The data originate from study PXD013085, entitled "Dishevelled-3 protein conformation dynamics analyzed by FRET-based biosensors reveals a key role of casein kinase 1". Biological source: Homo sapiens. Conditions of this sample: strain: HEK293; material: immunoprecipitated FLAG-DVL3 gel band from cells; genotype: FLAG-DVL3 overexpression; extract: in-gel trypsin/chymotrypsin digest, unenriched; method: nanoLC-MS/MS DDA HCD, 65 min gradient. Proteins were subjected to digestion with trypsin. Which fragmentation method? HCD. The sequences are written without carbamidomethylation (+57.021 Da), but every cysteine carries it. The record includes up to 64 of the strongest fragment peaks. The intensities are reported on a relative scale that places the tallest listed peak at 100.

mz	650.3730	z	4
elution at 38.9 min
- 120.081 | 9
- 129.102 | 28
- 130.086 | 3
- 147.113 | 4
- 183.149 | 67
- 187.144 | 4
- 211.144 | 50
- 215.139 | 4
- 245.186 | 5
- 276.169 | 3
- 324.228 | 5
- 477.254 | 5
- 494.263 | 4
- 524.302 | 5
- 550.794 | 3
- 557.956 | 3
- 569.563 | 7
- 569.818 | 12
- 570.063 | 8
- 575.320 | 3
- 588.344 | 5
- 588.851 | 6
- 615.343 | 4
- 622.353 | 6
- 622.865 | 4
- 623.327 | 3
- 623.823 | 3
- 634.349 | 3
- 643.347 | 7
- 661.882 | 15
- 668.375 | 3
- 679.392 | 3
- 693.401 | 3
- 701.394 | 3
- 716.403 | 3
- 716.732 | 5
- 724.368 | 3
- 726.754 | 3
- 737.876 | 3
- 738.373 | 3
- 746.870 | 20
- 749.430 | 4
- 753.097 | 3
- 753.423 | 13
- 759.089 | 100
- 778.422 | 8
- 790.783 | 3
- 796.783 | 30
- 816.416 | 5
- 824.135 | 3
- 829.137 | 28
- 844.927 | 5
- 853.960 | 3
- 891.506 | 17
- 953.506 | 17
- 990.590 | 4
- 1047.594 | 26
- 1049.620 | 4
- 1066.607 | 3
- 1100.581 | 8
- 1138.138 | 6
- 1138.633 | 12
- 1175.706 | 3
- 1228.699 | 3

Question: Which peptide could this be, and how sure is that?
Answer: LPLPAERVTLADFKGVLQRPSYK, near certain, 99%

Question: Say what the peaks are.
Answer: 120.081: imm. F, 129.102: y(1)-H2O, 130.086: y(1)-NH3, 147.113: y(1), 183.149: a(2), 187.144: internal-TL-CO, 211.144: b(2), 215.139: internal-TL, 276.169: internal-FK, 324.228: b(3), 494.263: y(4), 524.302: y(9)²⁺, 588.344: y(10)²⁺, 661.882: y(11)²⁺, 759.089: y(20)³⁺, 778.422: y(6), 796.783: y(21)³⁺, 829.137: y(22)³⁺, 891.506: y(7), 1047.594: y(9), 1138.138: y(20)²⁺, 1138.633: y(20)²⁺ M+1, 1175.706: y(10)